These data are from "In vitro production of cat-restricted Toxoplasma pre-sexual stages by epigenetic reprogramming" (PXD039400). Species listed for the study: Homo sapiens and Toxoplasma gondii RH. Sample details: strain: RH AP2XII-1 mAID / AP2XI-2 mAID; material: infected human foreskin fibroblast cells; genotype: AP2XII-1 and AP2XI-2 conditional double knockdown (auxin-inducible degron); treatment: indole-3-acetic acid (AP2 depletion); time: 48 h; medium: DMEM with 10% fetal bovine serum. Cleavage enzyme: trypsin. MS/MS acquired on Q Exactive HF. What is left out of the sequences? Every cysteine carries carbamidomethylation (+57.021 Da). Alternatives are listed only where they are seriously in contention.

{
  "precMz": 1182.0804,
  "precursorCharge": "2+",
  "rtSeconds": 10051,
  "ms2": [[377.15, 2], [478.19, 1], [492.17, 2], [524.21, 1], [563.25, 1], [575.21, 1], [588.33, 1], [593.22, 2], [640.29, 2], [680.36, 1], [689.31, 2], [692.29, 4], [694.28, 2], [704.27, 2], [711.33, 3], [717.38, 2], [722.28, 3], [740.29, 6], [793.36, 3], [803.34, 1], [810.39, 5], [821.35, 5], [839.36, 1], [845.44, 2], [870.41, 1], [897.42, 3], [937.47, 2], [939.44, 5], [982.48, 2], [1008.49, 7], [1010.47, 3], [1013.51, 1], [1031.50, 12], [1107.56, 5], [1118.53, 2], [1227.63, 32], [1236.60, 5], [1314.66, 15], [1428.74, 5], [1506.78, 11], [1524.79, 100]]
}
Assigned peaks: y(6) = 588.33 | y(7) +E = 717.38 | y(8) +Q = 845.44 | y(10) +GE = 1031.50 | y(12) +PV = 1227.63 | y(13) +S = 1314.66 | y(15) +PL = 1524.79 | b(4) = 524.21 | b(6) +TD = 740.29 | b(7) +V = 839.36 | y(15)-H2O = 1506.78 | b(6)-H2O = 722.28 | b(7)-H2O = 821.35 | b(10)-H2O = 1118.53 | int TGW(+31.99) = 377.15 | int TGW(+31.99)T = 478.19 | int GW(+31.99)TD = 492.17 | int PVGEQE = 640.29
Match: FTGW(+31.99)TDVPLSPVGEQEAVEAAK
Confidence in the match: 0.30